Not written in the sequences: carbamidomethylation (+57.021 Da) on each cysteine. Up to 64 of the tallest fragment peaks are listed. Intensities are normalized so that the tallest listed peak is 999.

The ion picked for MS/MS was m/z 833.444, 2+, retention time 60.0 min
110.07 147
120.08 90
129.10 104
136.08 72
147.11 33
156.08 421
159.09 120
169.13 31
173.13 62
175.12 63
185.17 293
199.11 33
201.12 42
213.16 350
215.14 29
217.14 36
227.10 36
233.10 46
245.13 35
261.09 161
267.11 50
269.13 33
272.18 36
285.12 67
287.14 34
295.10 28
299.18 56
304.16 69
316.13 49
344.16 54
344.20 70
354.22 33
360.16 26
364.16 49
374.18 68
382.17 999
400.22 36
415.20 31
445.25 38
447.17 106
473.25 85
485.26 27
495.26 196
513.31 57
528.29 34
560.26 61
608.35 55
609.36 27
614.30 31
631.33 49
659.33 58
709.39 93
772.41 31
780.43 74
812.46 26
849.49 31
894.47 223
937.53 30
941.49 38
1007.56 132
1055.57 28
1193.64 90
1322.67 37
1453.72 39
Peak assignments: imm(H) (110.07), y1+ (156.08), imm(W) (159.09), a2+ (185.17), internal-PE-CO (199.11), b2+ (213.16), internal-TL (215.14), internal-LM-CO (217.14), internal-PE (227.10), internal-ME-CO (233.10), internal-LM (245.13), internal-ME (261.09), y2-H2O+ (267.11), internal-NAT-H2O (269.13), y2+ (285.12), internal-NAT (287.14), internal-EW (316.13), b3+ (344.20), y3-H2O+ (364.16), internal-LME (374.18), y3+ (382.17), internal-INAT (400.22), a4+ (445.25), internal-MEW (447.17), b4+ (473.25), internal-WINA (485.26), y4+ (495.26), internal-LMEW (560.26), y5+ (608.35), a5+ (631.33), b5+ (659.33), y6+ (709.39), b6+ (772.41), y7+ (780.43), y8+ (894.47), y9+ (1007.56), y10+ (1193.64), y11+ (1322.67), y12+ (1453.72)
Best match: VLMEWINATLLPEH
Posterior probability: 0.99
Mods: none | Monoisotopic mass: 1664.8596 Da | Source protein: Gamma-parvin (PARVG, Q9HBI0) | Position in protein: 49-62 | Organism: Homo sapiens | Stretches of unproven order: V1-L2

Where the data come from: Derived from Homo sapiens. For these spectra the fragmentation method was HCD.